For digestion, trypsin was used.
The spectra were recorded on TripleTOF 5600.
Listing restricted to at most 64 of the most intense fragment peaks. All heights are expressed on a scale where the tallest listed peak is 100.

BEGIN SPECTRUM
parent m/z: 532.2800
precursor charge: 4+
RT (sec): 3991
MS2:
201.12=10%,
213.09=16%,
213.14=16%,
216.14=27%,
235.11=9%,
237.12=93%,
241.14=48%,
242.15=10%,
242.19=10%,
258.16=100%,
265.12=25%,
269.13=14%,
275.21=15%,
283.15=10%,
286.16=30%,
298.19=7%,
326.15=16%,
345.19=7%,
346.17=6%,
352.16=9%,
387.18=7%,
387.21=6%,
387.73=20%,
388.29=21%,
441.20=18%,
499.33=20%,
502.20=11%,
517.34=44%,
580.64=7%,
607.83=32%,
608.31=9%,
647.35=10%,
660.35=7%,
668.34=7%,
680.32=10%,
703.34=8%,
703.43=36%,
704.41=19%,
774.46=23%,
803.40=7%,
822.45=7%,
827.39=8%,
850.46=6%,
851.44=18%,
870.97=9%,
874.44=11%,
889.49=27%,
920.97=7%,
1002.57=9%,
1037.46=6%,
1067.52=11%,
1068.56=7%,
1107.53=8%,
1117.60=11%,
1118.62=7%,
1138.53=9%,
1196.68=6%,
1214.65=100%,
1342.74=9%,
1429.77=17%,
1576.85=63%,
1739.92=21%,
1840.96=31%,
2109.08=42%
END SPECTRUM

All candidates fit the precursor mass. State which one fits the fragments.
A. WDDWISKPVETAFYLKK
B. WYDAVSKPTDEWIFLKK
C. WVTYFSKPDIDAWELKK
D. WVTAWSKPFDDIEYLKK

WVTYFSKPDIDAWELKK, labeled C. b and y ions matched to peaks: 3 for A, 3 for B, 20 for C and 8 for D.

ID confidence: 0.99
What each peak is: 216.14 SK internal; 237.12 TY-CO internal; 258.16 a2; 265.12 TY internal; 275.21 y2; 286.16 b2; 387.73 y6 2+; 388.29 y3; 441.20 PDID internal; 499.33 y4-H2O; 502.20 DAWE internal; 517.34 y4; 580.64 y14 3+; 607.83 y10 2+; 647.35 y16 3+; 703.34 b12-H2O 2+; 703.43 y5; 774.46 y6; 889.49 y7; 920.97 y15 2+; 1002.57 y8; 1107.53 b9-NH3; 1117.60 y9; 1214.65 y10; 1342.74 y11; 1429.77 y12; 1576.85 y13; 1739.92 y14; 1840.96 y15